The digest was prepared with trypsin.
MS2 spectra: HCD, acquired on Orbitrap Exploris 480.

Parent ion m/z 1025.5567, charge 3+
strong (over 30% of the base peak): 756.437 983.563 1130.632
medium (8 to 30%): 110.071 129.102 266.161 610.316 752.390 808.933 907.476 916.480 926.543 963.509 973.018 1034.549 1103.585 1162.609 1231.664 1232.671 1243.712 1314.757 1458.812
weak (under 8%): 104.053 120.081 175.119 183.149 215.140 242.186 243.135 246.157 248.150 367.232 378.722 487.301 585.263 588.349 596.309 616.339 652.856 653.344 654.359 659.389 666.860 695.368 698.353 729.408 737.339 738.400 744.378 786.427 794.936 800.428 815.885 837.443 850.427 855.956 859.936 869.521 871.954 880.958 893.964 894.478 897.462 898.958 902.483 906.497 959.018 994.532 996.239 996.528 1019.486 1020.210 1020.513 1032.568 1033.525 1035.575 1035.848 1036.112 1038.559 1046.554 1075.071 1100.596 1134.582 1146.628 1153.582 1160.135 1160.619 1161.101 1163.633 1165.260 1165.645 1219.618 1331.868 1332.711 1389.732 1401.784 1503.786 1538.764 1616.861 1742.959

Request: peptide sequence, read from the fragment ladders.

The precursor at m/z 1025.5567, charge 3+, has a neutral mass of 3073.648 Da.

In the y series, reading runs from the C-terminus and begins at water plus a proton (19.018):
y1 175.119: +156.101 = R
y2 246.157: +71.038 = A
y? 487.301: +241.144 = a gap consistent with L/I + Q
y? 588.349: +101.048 = T
y? 659.389: +71.040 = A
y? 756.437: +97.048 = P
y? 869.521: +113.084 = L/I
y? 926.543: +57.022 = G
y? 983.563: +57.020 = G
y? 1130.632: +147.069 = F
y? 1243.712: +113.080 = L/I
y? 1314.757: +71.045 = A
y? 1401.784: +87.027 = S
y? 1458.812: +57.028 = G
y? 1742.959: +284.147 = a gap consistent with F + H, or Q + R
End of the y ladder to MH+: 1331.70 = a stretch of undetermined residues

The b series goes from the N-terminus, and its starting value is a proton (1.007):
b2 266.161: +265.154 = a gap consistent with H + K
b? 737.339: +471.178 = a stretch of undetermined residues
b? 850.427: +113.088 = L/I
b? 963.509: +113.082 = L/I
b? 1034.549: +71.040 = A
b? 1162.609: +128.060 = Q
b? 1219.618: +57.009 = G
b? 1332.711: +113.093 = L/I
b? 1389.732: +57.021 = G
b? 1503.786: +114.054 = N
b? 1616.861: +113.075 = L/I

Together the steps give [265.154 Da][471.178 Da]LLAQGLGNLGSALFGGLPAT[241.144 Da]AR, with each open stretch written as its mass. L = Leu or Ile.

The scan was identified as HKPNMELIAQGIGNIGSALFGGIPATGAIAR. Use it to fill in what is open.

Gap 265.154 -> HK (265.154)
Gap 471.178 -> PNME (471.179)
Gap 241.144 -> GAI (241.143)
Peptide mass: 3073.650 Da (calculated).

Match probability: 0.99
Fragment annotation: y1 at 175.12; y2 at 246.16; y5 at 487.30; y6 at 588.35; y7 at 659.39; y8 at 756.44; y8²⁺ at 378.72; y9 at 869.52; y10 at 926.54; y11 at 983.56; y12 at 1130.63; y13 at 1243.71; y14 at 1314.76; y15 at 1401.78; y16 at 1458.81; y19 at 1742.96; b2 at 266.16; b6 at 737.34; b7 at 850.43; b8 at 963.51; b9 at 1034.55; b10 at 1162.61; b11 at 1219.62; b11²⁺ at 610.32; b12 at 1332.71; b12²⁺ at 666.86; b13 at 1389.73; b13²⁺ at 695.37; b14 at 1503.79; b14²⁺ at 752.39; b15 at 1616.86; b15²⁺ at 808.93; b16²⁺ at 837.44; b17²⁺ at 880.96; b18²⁺ at 916.48; b19²⁺ at 973.02; b20²⁺ at 1046.55; b21²⁺ at 1075.07; b22²⁺ at 1103.59; b2-H2O at 248.15; b15-NH3²⁺ at 800.43; b17-H2O²⁺ at 871.95; b18-H2O²⁺ at 907.48; EL-CO internal at 215.14; EL internal at 243.14; PNMELI internal at 698.35; imm M at 104.05; imm H at 110.07; imm F at 120.08